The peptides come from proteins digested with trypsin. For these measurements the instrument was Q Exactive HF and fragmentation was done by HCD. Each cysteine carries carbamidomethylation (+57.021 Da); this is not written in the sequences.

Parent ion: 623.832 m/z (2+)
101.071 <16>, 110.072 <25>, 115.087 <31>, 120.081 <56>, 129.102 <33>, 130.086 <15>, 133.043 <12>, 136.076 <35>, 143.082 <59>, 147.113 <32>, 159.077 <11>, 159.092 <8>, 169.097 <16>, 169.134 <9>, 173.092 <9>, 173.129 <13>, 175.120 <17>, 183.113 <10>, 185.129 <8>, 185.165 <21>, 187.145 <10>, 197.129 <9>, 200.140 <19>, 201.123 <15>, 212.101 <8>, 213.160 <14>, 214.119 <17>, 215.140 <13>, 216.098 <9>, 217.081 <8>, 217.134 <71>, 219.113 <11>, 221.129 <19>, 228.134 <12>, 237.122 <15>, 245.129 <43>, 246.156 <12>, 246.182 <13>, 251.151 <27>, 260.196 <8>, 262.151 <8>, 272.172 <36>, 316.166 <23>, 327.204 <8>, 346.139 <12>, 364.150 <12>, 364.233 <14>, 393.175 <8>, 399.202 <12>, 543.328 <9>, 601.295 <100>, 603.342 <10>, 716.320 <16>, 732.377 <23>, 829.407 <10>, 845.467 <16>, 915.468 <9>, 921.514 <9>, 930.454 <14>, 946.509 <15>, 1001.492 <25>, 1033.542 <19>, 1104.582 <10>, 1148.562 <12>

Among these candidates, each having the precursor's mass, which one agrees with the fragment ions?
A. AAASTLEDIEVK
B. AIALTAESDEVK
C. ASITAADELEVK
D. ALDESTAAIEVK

A
Matches (b and y ions) = 11 for A, 4 for B, 5 for C and 4 for D.

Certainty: 99%
Explained peaks:
* 143.082 = b2
* 129.102 = y1-18
* 147.113 = y1
* 115.087 = a2
* 1001.492 = b10
* 732.377 = y6
* 1033.542 = y9
* 214.119 = b3
* 845.467 = y7
* 946.509 = y8
* 130.086 = y1-17
* 246.182 = y2
* 1104.582 = y10
* 603.342 = y5